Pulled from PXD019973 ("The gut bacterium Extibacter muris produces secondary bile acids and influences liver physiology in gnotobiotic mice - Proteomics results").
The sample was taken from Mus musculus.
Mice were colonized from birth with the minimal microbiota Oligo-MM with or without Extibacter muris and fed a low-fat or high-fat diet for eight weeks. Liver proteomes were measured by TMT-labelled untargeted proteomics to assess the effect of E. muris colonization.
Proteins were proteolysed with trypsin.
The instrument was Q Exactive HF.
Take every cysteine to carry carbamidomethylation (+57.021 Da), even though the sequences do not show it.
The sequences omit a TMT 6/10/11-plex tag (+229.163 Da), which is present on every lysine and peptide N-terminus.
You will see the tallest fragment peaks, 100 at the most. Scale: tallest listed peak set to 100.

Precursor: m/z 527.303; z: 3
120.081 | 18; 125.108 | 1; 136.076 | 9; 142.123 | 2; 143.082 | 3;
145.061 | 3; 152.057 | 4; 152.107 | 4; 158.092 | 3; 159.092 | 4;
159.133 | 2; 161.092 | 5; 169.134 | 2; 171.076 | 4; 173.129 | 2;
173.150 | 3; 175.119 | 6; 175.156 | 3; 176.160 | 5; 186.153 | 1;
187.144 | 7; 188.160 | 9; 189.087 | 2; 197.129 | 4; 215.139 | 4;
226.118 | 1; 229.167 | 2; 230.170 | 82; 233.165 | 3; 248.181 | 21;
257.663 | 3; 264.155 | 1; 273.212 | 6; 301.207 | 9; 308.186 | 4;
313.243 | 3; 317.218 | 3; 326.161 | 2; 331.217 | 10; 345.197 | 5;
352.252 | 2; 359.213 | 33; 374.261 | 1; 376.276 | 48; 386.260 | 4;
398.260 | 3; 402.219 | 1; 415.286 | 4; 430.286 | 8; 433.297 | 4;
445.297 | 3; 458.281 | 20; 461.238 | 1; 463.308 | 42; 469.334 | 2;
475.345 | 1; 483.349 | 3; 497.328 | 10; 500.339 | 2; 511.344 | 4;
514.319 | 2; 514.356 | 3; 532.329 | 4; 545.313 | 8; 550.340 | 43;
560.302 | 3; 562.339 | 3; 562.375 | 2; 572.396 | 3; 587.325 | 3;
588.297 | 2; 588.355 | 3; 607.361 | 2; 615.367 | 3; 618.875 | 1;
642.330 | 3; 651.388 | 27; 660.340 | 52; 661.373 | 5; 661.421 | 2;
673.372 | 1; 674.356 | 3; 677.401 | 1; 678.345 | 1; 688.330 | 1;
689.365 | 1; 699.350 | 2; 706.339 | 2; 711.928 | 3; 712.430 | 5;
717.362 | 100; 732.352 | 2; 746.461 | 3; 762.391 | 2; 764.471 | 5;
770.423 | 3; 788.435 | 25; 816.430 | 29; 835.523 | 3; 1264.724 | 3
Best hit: EVSDGVLTSSK
Confidence: 0.99
Runners-up: n/a
PTMs: only the fixed ones
Formula: C62[13C]8H120N14[15N]2O24
Calculated mass: 1578.8870 Da
Bonds covered: 10 of 10
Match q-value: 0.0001
Species: Mus musculus
Observed mass: 1578.887 Da
Order taken from the database: none
Labelled peaks: y1 376.276, y2 463.308, y3 550.340, y4 651.388, y5 764.471, b1 359.213, b2 458.281, b3 545.313, b4 660.340, b5 717.362, b6 816.430, y2-H2O 445.297, y3-H2O 532.329, y5-H2O 746.461, b4-H2O 642.330, b5-H2O 699.350, a1 331.217, a2 430.286, a5 689.365, a6 788.435, internal TS-CO 161.092, internal TS-H2O 171.076, internal LT-CO 187.144, internal TS 189.087, internal LT-H2O 197.129, internal LT 215.139, cleaved tag 230.170